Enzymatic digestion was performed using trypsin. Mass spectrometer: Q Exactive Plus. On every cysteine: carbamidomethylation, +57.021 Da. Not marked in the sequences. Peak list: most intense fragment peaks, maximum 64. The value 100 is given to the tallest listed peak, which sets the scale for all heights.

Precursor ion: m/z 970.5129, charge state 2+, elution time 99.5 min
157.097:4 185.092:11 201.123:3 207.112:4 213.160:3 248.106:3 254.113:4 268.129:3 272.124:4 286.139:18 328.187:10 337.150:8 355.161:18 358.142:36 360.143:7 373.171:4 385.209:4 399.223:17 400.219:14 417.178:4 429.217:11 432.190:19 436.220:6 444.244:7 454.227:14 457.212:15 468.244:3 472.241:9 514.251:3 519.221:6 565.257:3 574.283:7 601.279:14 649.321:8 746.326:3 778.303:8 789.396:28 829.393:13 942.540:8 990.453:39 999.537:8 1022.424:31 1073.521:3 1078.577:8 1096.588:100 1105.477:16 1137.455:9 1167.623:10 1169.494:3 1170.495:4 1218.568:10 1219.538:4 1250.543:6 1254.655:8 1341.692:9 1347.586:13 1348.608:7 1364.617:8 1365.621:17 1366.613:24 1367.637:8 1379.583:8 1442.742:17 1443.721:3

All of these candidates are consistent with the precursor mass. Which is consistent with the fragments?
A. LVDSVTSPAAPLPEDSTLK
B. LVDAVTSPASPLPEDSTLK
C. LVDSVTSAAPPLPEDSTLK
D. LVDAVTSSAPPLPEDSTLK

D

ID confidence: very high
Annotated peaks:
  213.160 b(2)
  286.139 internal VDA
  328.187 b(3)
  385.209 internal VDAV
  399.223 b(4)
  649.321 internal PPLPED
  789.396 y(7)
  999.537 y(9)
  1078.577 y(10)-H2O
  1096.588 y(10)
  1167.623 y(11)
  1254.655 y(12)
  1341.692 y(13)
  1442.742 y(14)